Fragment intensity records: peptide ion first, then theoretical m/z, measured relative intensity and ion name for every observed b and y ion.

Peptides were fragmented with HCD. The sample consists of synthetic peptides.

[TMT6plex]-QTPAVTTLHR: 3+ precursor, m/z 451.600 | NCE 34
156.593; I=20 [y2++]
175.119; I=509 [y1+]
213.135; I=30 [y3++]
263.658; I=20 [y4++]
312.178; I=130 [y2+]
358.229; I=220 [b1+]
425.262; I=200 [y3+]
459.276; I=609 [b2+]
526.310; I=250 [y4+]
556.329; I=30 [b3+]
627.366; I=999 [b4+]
726.435; I=210 [b5+]
797.463; I=70 [y7+]
827.482; I=10 [b6+]
894.516; I=10 [y8+]

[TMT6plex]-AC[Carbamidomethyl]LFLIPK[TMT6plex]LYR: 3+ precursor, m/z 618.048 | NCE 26
175.119; I=849 [y1+]
301.207; I=220 [b1+]
338.182; I=70 [y2+]
451.266; I=70 [y3+]
453.292; I=999 [y5++]
461.238; I=270 [b2+]
509.834; I=250 [y6++]
566.376; I=130 [y7++]
574.322; I=569 [b3+]

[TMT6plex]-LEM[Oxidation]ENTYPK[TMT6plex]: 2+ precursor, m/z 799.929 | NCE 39
343.254; I=290 [b1+]
376.276; I=150 [y1+]
472.297; I=300 [b2+]
473.328; I=999 [y2+]
619.332; I=10 [b3+]
636.392; I=120 [y3+]
737.440; I=60 [y4+]
748.375; I=10 [b4+]
851.482; I=40 [y5+]
862.418; I=20 [b5+]
963.465; I=20 [b6+]
980.525; I=20 [y6+]

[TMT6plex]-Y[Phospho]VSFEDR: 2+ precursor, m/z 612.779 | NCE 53
175.119; I=999 [y1+]
290.146; I=310 [y2+]
419.188; I=30 [y3+]
473.200; I=400 [b1+]
566.257; I=20 [y4+]
572.268; I=100 [b2+]
653.289; I=20 [y5+]
659.300; I=60 [b3+]
752.357; I=10 [y6+]

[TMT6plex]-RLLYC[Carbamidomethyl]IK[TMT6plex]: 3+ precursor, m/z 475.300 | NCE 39
193.639; I=180 [b1++]
245.184; I=10 [y2++]
250.181; I=60 [b2++]
306.723; I=100 [b3++]
325.199; I=50 [y3++]
376.276; I=999 [y1+]
386.271; I=80 [b1+]
388.255; I=80 [b4++]
468.270; I=300 [b5++]
489.360; I=579 [y2+]
499.355; I=30 [b2+]
524.812; I=60 [b6++]
612.439; I=50 [b3+]
649.390; I=470 [y3+]
775.503; I=40 [b4+]
812.454; I=100 [y4+]
925.538; I=20 [y5+]
935.533; I=30 [b5+]
1038.622; I=20 [y6+]
1048.617; I=30 [b6+]

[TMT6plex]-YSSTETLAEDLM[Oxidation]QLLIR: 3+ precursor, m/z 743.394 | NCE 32
175.119; I=579 [y1+]
288.203; I=400 [y2+]
393.234; I=40 [b1+]
395.236; I=40 [y6++]
401.287; I=480 [y3+]
451.778; I=60 [y7++]
514.371; I=200 [y4+]
567.298; I=80 [b3+]
642.430; I=300 [y5+]
668.345; I=200 [b4+]
789.465; I=290 [y6+]
797.388; I=559 [b5+]
898.436; I=999 [b6+]
902.549; I=170 [y7+]
1011.520; I=410 [b7+]
1017.576; I=300 [y8+]
1146.619; I=350 [y9+]
1211.599; I=120 [b9+]
1217.656; I=340 [y10+]
1326.626; I=190 [b10+]
1330.740; I=30 [y11+]
1439.710; I=110 [b11+]

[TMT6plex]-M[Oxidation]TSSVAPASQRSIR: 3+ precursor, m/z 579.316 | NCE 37
175.119; I=588 [y1+]
266.172; I=11 [y4++]
288.203; I=33 [y2+]
330.201; I=44 [y5++]
373.717; I=44 [y6++]
375.235; I=78 [y3+]
377.206; I=55 [b1+]
457.762; I=289 [y8++]
478.253; I=33 [b2+]
493.281; I=144 [y9++]
542.815; I=55 [y10++]
565.285; I=44 [b3+]
586.331; I=122 [y11++]
629.847; I=999 [y12++]
652.317; I=244 [b4+]
659.395; I=78 [y5+]
680.371; I=322 [y13++]
724.872; I=78 [b12++]
746.427; I=44 [y6+]
751.386; I=200 [b5+]
781.414; I=78 [b13++]
817.464; I=33 [y7+]
822.423; I=144 [b6+]
914.517; I=178 [y8+]
985.554; I=67 [y9+]

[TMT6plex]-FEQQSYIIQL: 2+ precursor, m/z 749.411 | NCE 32
132.102; I=40 [y1+]
260.160; I=250 [y2+]
373.245; I=140 [y3+]
377.239; I=70 [b1+]
506.281; I=210 [b2+]
634.340; I=150 [b3+]
762.398; I=180 [b4+]
849.430; I=450 [b5+]
1012.494; I=999 [b6+]
1125.578; I=759 [b7+]
1238.662; I=250 [b8+]

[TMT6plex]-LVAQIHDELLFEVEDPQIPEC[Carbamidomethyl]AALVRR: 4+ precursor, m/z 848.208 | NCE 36
175.119; I=50 [y1+]
343.254; I=20 [b1+]
423.242; I=20 [y7++]
442.323; I=30 [b2+]
446.284; I=80 [b6++]
503.798; I=210 [b7++]
513.360; I=40 [b3+]
536.290; I=70 [y9++]
568.319; I=470 [b8++]
592.832; I=20 [y10++]
624.861; I=310 [b9++]
641.418; I=190 [b4+]
681.403; I=120 [b10++]
705.388; I=999 [y12++]
754.502; I=160 [b5+]
754.937; I=40 [b11++]
762.901; I=20 [y13++]
819.459; I=80 [b12++]
827.422; I=20 [y14++]
845.477; I=10 [y7+]
868.993; I=10 [b13++]
876.957; I=40 [y15++]
891.561; I=10 [b6+]
933.514; I=10 [b14++]
941.478; I=40 [y16++]
991.028; I=30 [b15++]
1006.588; I=10 [b7+]
1015.012; I=100 [y17++]
1016.525; I=30 [y26+++]
1071.573; I=130 [y9+]
1072.571; I=80 [b26+++]
1128.096; I=20 [y19++]
1135.631; I=10 [b8+]
1184.657; I=10 [y10+]
1192.618; I=20 [y20++]
1248.715; I=10 [b9+]
1250.131; I=30 [y21++]
1409.768; I=20 [y12+]

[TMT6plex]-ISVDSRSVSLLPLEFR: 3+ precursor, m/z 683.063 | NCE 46
175.119; I=729 [y1+]
322.187; I=999 [y2+]
343.254; I=320 [b1+]
430.286; I=370 [b2+]
444.261; I=70 [b6++]
451.230; I=80 [y3+]
487.777; I=20 [b7++]
529.355; I=170 [b3+]
537.321; I=30 [y9++]
564.314; I=70 [y4+]
580.837; I=270 [y10++]
637.369; I=260 [b10++]
644.382; I=799 [b4+]
658.888; I=20 [y11++]
661.367; I=460 [y5+]
693.911; I=200 [b11++]
702.404; I=250 [y12++]
731.414; I=80 [b5+]
742.438; I=30 [b12++]
774.451; I=140 [y6+]
887.515; I=80 [b6+]
974.567; I=180 [y8+]
1073.635; I=50 [y9+]
1160.667; I=120 [y10+]
1273.731; I=20 [b10+]

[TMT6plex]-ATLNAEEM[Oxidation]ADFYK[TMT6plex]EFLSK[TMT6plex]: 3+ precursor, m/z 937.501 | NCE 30
301.207; I=250 [b1+]
376.276; I=166 [y1+]
402.255; I=166 [b2+]
463.308; I=250 [y2+]
515.339; I=250 [b3+]
576.392; I=166 [y3+]
605.384; I=166 [y6++]
629.382; I=166 [b4+]
686.916; I=166 [y7++]
700.419; I=166 [b5+]
723.460; I=250 [y4+]
760.450; I=999 [y8++]
817.963; I=83 [y9++]
829.462; I=166 [b6+]
852.503; I=250 [y5+]
853.482; I=166 [y10++]
927.000; I=83 [y11++]
958.504; I=166 [b7+]
980.000; I=83 [b13++]
1044.522; I=83 [b14++]
1174.598; I=83 [b16++]
1209.761; I=83 [y6+]
1255.648; I=83 [y17++]

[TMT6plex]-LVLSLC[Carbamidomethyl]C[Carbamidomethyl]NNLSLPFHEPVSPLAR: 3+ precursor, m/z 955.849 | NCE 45
175.119; I=340 [y1+]
246.156; I=50 [y2+]
343.254; I=749 [b1+]
442.323; I=869 [b2+]
456.293; I=190 [y4+]
543.325; I=140 [y5+]
555.407; I=749 [b3+]
642.439; I=999 [b4+]
739.446; I=969 [y7+]
755.523; I=450 [b5+]
868.489; I=200 [y8+]
915.553; I=300 [b6+]
1005.548; I=100 [y9+]
1075.584; I=60 [b7+]
1152.616; I=90 [y10+]
1189.627; I=120 [b8+]
1249.669; I=270 [y11+]
1303.670; I=70 [b9+]
1449.785; I=50 [y13+]